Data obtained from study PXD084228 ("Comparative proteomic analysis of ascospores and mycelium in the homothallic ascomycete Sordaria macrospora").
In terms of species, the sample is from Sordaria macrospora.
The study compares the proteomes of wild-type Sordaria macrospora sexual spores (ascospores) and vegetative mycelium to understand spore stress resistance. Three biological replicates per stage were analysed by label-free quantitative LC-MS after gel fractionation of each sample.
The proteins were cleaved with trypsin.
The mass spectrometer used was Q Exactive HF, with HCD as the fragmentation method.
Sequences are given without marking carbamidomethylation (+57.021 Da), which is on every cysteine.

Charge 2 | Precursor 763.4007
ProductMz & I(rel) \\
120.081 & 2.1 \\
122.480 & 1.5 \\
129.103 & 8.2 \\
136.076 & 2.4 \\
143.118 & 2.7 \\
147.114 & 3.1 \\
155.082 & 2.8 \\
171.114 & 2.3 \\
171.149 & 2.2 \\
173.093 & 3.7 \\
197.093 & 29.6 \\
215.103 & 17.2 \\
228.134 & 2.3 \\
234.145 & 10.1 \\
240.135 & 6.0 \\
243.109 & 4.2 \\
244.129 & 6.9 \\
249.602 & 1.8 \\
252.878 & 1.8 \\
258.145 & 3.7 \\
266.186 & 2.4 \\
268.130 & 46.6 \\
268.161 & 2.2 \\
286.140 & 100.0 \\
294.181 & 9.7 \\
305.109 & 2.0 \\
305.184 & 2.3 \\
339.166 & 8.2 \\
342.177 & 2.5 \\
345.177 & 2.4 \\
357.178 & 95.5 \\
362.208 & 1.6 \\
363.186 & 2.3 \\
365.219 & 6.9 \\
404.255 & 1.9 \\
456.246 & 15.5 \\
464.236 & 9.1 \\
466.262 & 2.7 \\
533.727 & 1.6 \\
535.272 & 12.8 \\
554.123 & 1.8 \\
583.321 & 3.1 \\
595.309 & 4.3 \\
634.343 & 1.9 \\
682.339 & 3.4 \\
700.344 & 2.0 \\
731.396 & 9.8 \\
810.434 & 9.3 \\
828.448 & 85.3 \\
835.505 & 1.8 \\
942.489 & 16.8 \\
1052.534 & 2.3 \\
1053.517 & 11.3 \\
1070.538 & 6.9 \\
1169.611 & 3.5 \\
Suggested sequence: [Acetyl]-ATAAVQNPPVATESK (high)
Modified residues: acetylation on the N-terminus; Formula: C65H108N18O24; Precursor mass error: +5.5 ppm; Explained intensity: 91%; Cleavages seen: 13 of 14; Species: Sordaria macrospora; Precursor neutral mass: 1524.787 Da
Interpreted peaks: y1-H2O+ 129.103, internal AV-CO 143.118, y1+ 147.114, internal TA-H2O 155.082, internal AV 171.114, internal TA 173.093, b2-H2O+ 197.093, b2+ 215.103, internal VQ 228.134, y2+ 234.145, internal QN 243.109, internal TAA 244.129, a3+ 258.145, b3-H2O+ 268.130, b3+ 286.140, internal PPV 294.181, b4-H2O+ 339.166, internal VQN 342.177, y3-H2O+ 345.177, b4+ 357.178, y3+ 363.186, internal PPVA 365.219, b5+ 456.246, y4+ 464.236, y5+ 535.272, internal PPVATE 595.309, y6+ 634.343, y7+ 731.396, y8-H2O+ 810.434, y8+ 828.448, y9+ 942.489, y10-H2O+ 1052.534, y10-NH3+ 1053.517, y11+ 1169.611